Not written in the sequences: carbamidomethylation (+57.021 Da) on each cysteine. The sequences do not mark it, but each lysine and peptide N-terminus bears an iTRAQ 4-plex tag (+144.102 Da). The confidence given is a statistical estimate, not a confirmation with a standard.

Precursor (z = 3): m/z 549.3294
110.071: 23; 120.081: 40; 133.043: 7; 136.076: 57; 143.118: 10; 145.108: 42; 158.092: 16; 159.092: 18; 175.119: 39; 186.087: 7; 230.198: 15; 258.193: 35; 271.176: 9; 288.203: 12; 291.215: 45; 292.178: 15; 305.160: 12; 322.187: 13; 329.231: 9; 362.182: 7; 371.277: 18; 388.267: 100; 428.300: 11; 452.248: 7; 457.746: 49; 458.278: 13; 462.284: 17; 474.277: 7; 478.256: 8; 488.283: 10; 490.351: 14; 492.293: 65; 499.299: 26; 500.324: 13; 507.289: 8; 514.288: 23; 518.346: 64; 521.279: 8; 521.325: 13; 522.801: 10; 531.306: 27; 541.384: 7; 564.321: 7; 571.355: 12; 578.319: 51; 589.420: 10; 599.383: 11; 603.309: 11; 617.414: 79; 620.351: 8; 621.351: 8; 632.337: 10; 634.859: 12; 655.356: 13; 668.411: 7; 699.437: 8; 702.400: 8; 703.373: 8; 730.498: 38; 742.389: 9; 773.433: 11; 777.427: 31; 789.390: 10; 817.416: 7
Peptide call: ILFVLVNADEPK
Est. probability: 99%
PTMs: only the fixed ones; Molecular formula: C72[13C]6H128N16[15N]2O20; Calculated monoisotopic mass: 1644.9694 Da; Matched intensity: 42%; Backbone bonds with an ion: 10 of 11; Protein: Protein disulfide-isomerase-like protein of the testis (Pdilt, Q9DAN1); Residues: 304-315; Taxon: Mus musculus; Measured neutral mass: 1644.966 Da
Fragment assignments:
388.267: y2
617.414: b4
518.346: b3
291.215: y1
145.108: intact tag
120.081: imm F
730.498: b5
258.193: b1
499.299: y3-H2O
371.277: b2
230.198: a1
490.351: a3
632.337: y4
589.420: a4
703.373: y5
817.416: y6

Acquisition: In terms of species, the sample is from Mus musculus. Protein cleavage by trypsin. Data were collected on Q Exactive.